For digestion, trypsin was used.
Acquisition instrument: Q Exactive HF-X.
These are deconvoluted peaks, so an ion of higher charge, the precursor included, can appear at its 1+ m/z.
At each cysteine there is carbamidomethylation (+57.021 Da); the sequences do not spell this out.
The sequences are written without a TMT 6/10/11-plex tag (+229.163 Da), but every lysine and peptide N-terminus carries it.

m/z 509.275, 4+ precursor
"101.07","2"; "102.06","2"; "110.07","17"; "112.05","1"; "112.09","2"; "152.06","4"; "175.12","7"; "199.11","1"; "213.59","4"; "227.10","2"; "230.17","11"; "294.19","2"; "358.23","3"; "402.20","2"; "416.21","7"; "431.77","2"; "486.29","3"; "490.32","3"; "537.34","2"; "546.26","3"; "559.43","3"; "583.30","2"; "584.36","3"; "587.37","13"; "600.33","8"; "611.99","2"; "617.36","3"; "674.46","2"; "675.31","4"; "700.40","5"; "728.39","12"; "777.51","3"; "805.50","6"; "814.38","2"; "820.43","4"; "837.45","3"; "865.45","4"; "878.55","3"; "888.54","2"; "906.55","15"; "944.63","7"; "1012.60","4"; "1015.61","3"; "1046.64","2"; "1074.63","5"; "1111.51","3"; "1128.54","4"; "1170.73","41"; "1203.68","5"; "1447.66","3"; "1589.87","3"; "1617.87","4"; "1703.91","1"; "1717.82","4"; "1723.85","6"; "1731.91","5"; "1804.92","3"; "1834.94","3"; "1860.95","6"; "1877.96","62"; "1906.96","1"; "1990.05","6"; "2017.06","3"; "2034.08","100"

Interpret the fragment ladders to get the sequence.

Neutral mass 2033.071 Da (precursor m/z 509.275, 4+).

The y ladder begins at 19.018 (water plus a proton) and is read from the C-terminus:
y1 175.12: +156.10 = R
y? 546.26: +371.14 = an unread stretch
y? 675.31: +129.05 = E
y? 1128.54: +453.23 = an unread stretch
y? 1447.66: +319.12 = an unread stretch
Taking the last y ion from MH+ leaves 586.42 = K(+229.16) with the terminal +229.16

Take a proton (1.007) as the start and read the b series from the N-terminus:
b2 674.46: +673.45 = a gap that fits K(+229.16) + S, after taking off the terminal +229.16 (order open)
b3 805.50: +131.04 = M
b4 906.55: +101.05 = T
b6 1074.63: +168.08 = a gap that fits A + P (order open)
b7 1203.68: +129.05 = E
b? 1617.87: +414.19 = an unread stretch
b? 1731.91: +114.04 = N
Last b -> MH+ - H2O (whole peptide): 284.16 = a gap that fits Q + R (order open)

Across the two ladders, b 674.46 to the complement of y 1447.66: 87.03 = S
Across the two ladders, b 1203.68 to the complement of y 675.31: 156.10 = R
Across the two ladders, b 1617.87 to the complement of y 546.26: 129.04 = E
Across the two ladders, b 1731.91 to the complement of y 175.12: 128.06 = Q

Sequence with mass gaps: KSMT<168.08>EREENQR.

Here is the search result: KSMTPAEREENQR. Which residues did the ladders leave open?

The gap of 168.08 is PA, calculated 168.090.
Peptide mass: 2033.073 Da (calculated).

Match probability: 0.99
Labelled peaks: {"prec+": 2034.08, "b4+": 906.55, "cleaved tag": 230.17, "y1+": 175.12, "y6++": 416.21, "b3+": 805.50, "b6+": 1074.63, "b11+": 1731.91, "b7+": 1203.68, "b10+": 1617.87, "y5+": 675.31, "y9+": 1128.54, "a4+": 878.55, "y12+": 1447.66, "y9-NH3+": 1111.51, "a3+": 777.51, "y4+": 546.26, "a1+": 559.43, "a10+": 1589.87, "imm R-NH3": 112.09, "a6+": 1046.64, "y6-NH3+": 814.38, "imm E": 102.06, "imm Q": 101.07, "b4-H2O+": 888.54, "b2+": 674.46, "a11+": 1703.91}